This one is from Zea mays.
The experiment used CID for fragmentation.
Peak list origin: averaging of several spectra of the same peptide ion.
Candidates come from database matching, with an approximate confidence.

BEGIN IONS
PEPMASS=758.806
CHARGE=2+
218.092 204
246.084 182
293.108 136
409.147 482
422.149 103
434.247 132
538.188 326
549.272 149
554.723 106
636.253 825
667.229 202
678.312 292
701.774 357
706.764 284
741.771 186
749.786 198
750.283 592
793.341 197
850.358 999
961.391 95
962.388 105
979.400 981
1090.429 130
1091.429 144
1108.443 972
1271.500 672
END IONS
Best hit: NMYEEGDEDMKR (99%)
PTMs: none | Elemental formula: C60H93N17O25S2 | Explained intensity: 95% | Bonds covered: 9 of 11 | Residues whose order the peaks leave open: M10-R12
Marked peaks:
- 218.09: a2
- 246.08: b2
- 293.11: internal YE
- 409.15: b3
- 422.15: internal YEE
- 434.25: y3
- 538.19: b4
- 549.27: y4
- 554.72: y9(2+)
- 636.25: y10(2+)
- 667.23: b5
- 678.31: y5
- 701.77: y11(2+)
- 749.79: precursor-18(2+)
- 750.28: precursor-17(2+)
- 793.34: y6
- 850.36: y7
- 961.39: y8-18
- 962.39: y8-18 M+1
- 979.40: y8
- 1090.43: y9-18
- 1091.43: y9-18 M+1
- 1108.44: y9
- 1271.50: y10